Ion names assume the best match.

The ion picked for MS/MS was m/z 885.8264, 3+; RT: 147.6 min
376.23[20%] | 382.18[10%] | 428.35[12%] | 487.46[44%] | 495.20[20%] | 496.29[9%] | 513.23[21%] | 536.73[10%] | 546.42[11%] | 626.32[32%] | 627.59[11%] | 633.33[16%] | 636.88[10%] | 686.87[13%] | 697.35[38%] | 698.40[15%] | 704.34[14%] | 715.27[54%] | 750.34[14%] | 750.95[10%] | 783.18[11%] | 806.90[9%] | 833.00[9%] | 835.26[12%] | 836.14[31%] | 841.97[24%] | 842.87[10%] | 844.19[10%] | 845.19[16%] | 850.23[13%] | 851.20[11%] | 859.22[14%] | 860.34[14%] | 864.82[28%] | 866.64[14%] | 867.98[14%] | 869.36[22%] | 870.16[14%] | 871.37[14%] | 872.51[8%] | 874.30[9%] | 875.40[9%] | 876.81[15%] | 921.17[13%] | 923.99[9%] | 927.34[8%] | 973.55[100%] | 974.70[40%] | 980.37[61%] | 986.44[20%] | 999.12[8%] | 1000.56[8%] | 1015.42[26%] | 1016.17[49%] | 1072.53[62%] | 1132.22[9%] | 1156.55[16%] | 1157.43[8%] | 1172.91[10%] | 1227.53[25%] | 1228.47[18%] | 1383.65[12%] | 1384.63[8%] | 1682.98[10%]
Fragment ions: 376.23 (y1); 546.42 (y2); 633.33 (y3); 704.34 (y4); 973.55 (y7); 487.46 (y7(2+)); 1072.53 (y8); 636.88 (y10(2+)); 750.34 (y13(2+)); 806.90 (y14(2+)); 980.37 (y17(2+)); 513.23 (b5); 626.32 (b6); 697.35 (b7); 986.44 (b9); 1156.55 (b11); 1227.53 (b12); 1383.65 (b14); 1682.98 (b17); 841.97 (b17(2+)); 382.18 (b4-H2O); 495.20 (b5-H2O); 833.00 (b17-H2O(2+)); 715.27 (y12(2+) or y19(3+)); 1015.42 (a10 or y18(2+)); 496.29 (b5-H2O+i); 698.40 (b7+i); 974.70 (y7+i); 1157.43 (b11+i); 1228.47 (b12+i); 1384.63 (b14+i)
Suggested sequence: [Acetyl]-AQASLLAC[Carbamidomethyl]EGLAGVSLVPTAASK[Acetyl]K[TMT6plex]
Posterior probability: 99%
Other candidates: none
Formula: C113[13C]4H200N29[15N]O37S
Cleavages seen: 14 of 23
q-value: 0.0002
Source protein: Zinc finger protein 740 (ZNF740, Q8NDX6)
Position in protein: 2-25
Observed mass: 2654.457 Da

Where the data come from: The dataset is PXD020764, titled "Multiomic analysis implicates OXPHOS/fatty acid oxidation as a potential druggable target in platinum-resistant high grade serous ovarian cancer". Species: Homo sapiens. enzyme=trypsin. How were the spectra acquired? On Orbitrap Fusion, using CID. The fragment scans are low resolution (about ±0.5 m/z).